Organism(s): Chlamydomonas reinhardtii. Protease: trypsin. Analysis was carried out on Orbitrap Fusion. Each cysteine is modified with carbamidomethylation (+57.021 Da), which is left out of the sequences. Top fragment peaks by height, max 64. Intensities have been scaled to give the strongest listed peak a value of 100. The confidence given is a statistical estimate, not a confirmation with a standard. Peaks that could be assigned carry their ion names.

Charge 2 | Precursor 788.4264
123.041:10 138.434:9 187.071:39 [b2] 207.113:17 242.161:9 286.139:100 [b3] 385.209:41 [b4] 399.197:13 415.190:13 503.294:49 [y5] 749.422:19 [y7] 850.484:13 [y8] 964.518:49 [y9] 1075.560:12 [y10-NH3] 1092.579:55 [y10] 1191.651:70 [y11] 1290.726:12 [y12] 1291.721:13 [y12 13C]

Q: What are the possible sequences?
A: DAVVVQNTFVGVATR, probability 0.99